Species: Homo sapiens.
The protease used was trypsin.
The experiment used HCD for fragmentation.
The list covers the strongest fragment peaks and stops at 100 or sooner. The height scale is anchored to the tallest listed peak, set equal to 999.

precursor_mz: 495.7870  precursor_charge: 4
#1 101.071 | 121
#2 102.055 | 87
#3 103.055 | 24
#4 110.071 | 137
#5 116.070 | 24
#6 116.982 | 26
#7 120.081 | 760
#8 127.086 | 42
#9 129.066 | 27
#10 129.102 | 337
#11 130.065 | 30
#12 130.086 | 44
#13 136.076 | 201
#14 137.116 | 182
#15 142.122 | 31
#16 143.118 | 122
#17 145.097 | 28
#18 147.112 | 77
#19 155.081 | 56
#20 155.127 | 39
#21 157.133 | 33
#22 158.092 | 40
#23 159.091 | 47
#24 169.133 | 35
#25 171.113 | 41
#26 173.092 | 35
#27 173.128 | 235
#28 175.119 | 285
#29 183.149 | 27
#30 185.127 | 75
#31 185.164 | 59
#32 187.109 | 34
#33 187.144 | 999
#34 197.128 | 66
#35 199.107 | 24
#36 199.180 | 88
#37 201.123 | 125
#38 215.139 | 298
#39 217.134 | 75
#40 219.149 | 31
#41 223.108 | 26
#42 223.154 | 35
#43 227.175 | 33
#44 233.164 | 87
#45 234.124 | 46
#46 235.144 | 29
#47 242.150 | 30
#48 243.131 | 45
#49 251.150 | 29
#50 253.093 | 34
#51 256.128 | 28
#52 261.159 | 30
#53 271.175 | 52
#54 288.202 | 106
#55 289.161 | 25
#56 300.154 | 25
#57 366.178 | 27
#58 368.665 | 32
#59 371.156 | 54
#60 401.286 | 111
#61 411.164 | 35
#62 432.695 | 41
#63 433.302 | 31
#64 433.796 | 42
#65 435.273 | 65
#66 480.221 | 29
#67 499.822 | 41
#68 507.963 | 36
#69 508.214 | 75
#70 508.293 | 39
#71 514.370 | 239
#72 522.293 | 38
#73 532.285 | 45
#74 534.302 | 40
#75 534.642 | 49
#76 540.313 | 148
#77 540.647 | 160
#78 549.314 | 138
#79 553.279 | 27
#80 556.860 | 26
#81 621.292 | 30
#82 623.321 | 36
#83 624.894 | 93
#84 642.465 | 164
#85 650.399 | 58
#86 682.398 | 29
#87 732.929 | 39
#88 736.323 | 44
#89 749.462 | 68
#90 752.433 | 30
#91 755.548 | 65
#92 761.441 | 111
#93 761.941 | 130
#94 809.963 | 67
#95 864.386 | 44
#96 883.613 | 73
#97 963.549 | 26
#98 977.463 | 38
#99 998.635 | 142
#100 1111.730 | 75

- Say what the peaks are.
  175.119 is y1; 288.202 is y2; 401.286 is y3; 514.370 is y4; 642.465 is y5; 755.548 is y6; 883.613 is y7; 998.635 is y8; 499.822 is y8++; 624.894 is y10++; 732.929 is y12++; 761.441 is y13++; 507.963 is y13+++; 809.963 is y14++; 540.313 is y14+++; 215.139 is b2; 158.092 is y1-NH3; 271.175 is y2-NH3; 433.796 is y7-NH3++; 752.433 is y13-H2O++; 197.128 is b2-H2O; 187.144 is a2; 127.086 is internal PG-CO; 155.081 is internal PG; 199.180 is internal LI-CO; 223.154 is internal HI-CO; 227.175 is internal LI; 233.164 is internal LF-CO; 242.150 is internal QL; 251.150 is internal HI; 253.093 is internal DH; 256.128 is internal PGT; 261.159 is internal LF; 366.178 is internal DHI; 371.156 is internal PGTD; 411.164 is internal GTDH; 508.214 is internal PGTDH; 101.071 is Imm-Q; 110.071 is Imm-H; 120.081 is Imm-F; 508.293 is y13+++ M+1; 540.647 is y14+++ M+1; 761.941 is y13++ M+1

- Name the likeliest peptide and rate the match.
  TLFPGTDHIDQLKLILR [99%]